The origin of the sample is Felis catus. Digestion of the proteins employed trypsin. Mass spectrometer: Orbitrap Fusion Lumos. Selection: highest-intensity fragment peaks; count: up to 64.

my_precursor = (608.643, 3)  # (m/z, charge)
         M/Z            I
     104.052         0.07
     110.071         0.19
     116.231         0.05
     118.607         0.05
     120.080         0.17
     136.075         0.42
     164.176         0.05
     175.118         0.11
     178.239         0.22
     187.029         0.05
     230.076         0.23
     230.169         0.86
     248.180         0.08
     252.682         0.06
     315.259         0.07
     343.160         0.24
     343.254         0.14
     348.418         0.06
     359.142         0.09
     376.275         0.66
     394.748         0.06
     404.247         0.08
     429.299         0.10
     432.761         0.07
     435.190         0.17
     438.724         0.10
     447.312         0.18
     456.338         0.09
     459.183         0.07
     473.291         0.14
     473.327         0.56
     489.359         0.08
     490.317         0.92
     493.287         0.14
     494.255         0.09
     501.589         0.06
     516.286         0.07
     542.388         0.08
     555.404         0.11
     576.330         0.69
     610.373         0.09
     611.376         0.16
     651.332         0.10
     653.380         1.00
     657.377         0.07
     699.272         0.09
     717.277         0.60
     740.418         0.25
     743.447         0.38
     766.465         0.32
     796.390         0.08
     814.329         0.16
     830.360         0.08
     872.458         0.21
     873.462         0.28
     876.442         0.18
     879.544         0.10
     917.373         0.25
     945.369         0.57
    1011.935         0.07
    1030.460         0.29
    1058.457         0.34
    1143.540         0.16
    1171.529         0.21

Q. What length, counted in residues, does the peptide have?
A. 13 residues long.

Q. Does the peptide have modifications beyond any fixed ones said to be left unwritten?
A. Reportable modification: yes; a TMT 6/10/11-plex tag on K13.

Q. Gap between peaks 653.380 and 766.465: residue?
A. The peaks are 113.085 apart, matching leucine or isoleucine (L/I) with residue mass 113.084.

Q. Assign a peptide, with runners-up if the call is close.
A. SEDRNDPMLLYNK(+229.16)
How sure: 0.99

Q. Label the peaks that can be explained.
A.
376.28  y1
490.32  y2
653.38  y3
766.47  y4
879.54  y5
717.28  b6
359.14  b6^2
814.33  b7
945.37  b8
1058.46  b9
1171.53  b10
473.29  y2-NH3
699.27  b6-H2O
917.37  a8
1030.46  a9
1143.54  a10
230.08  ND internal
104.05  imm M
136.08  imm Y
230.17  cleaved tag

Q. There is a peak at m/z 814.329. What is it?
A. Identity of m/z 814.329: b7 - the first 7 residues (SEDRNDP), charge 1+.

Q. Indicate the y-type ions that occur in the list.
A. y1, y2, y3, y4 and y5.

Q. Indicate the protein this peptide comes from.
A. Neprilysin (MME, A0ABI7WS94), residues 289 to 301.

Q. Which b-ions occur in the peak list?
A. b6, b7, b8, b9 and b10.